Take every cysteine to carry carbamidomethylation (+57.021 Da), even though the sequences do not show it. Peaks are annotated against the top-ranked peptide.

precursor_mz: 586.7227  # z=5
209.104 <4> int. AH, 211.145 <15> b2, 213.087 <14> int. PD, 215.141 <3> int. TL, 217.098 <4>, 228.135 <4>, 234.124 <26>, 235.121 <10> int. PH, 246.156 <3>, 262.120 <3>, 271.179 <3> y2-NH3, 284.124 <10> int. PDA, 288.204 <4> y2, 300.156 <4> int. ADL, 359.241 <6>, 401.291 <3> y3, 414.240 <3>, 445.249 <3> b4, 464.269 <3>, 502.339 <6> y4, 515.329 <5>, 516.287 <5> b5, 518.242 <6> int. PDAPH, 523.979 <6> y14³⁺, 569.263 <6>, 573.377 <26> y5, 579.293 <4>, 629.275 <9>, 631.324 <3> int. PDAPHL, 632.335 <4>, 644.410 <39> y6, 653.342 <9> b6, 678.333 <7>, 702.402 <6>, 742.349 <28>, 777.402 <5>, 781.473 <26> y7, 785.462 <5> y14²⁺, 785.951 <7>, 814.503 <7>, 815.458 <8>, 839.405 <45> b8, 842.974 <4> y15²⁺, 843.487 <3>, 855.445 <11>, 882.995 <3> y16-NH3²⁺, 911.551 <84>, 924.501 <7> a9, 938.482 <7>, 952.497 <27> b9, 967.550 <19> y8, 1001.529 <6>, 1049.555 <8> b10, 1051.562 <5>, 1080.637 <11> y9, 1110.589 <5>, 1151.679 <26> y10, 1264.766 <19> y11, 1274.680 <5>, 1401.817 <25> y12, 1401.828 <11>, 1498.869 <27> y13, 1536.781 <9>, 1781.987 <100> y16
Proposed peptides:
* PLYAAHADLPVPDAPHLALWHAATLLR | very strong, 99%
Formula: C138H209N37O34 | Monoisotopic mass: 2928.5763 Da | Precursor error: +0.3 ppm | Protein match: SalK (SRIMR7_05920, A0ABY3YUM4) | Position in protein: 138-164 | Organism: Streptomyces rimosus | Precursor neutral mass: 2928.577 Da

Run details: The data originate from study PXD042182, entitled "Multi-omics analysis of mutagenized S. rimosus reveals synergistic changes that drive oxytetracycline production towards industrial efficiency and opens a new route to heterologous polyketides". organism=Streptomyces rimosus subsp. rimosus. Recorded for this sample: material: cells. The proteins underwent trypsin digestion. The peptides were measured on Q Exactive HF. The software merged each recognised isotope cluster into one peak at charge 1.